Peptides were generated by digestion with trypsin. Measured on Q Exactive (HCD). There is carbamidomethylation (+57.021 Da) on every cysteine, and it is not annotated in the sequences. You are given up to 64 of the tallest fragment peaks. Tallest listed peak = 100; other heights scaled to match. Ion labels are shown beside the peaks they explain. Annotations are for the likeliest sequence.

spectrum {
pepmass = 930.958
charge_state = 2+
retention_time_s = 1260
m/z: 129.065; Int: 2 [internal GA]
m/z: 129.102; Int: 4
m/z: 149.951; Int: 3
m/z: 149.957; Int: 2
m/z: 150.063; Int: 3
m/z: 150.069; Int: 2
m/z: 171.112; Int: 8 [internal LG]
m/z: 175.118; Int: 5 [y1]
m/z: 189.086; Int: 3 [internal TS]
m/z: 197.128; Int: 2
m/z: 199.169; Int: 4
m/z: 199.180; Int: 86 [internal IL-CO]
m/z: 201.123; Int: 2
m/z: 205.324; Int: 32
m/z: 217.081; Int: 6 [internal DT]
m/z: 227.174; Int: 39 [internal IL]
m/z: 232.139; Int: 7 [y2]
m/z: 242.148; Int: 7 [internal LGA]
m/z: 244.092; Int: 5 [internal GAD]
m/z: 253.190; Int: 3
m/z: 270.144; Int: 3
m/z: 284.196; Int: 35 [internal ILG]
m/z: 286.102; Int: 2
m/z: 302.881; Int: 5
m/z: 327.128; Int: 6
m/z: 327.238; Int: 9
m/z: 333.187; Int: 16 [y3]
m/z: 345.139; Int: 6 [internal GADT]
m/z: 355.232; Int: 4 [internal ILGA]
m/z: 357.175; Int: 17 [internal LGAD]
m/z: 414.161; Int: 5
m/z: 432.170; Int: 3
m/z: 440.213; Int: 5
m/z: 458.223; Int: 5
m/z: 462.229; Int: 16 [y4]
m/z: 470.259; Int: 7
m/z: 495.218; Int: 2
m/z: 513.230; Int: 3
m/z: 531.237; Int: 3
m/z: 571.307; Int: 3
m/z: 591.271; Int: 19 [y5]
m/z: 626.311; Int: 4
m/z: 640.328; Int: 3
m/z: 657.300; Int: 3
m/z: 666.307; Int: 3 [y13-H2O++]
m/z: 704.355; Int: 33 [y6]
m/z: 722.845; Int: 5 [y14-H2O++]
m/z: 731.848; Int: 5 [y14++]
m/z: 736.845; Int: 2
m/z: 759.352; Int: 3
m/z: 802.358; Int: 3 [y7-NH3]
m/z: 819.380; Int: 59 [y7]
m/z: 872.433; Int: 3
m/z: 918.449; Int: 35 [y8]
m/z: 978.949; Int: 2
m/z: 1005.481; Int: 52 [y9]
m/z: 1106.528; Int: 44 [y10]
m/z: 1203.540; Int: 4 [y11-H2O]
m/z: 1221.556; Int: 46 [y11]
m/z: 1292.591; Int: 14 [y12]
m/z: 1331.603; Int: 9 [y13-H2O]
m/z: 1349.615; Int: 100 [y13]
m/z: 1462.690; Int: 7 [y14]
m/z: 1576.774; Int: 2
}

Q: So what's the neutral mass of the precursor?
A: With 1.00728 as the proton mass, (m/z − 1.00728) × 2 = 1859.901 Da.

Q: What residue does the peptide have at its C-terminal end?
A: R (arginine).

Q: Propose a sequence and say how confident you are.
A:
1. ERILGADTSVDLEETGR, 0.90

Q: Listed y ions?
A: y1, y2, y3, y4, y5, y6, y7, y8, y9, y10, y11, y12, y13 and y14.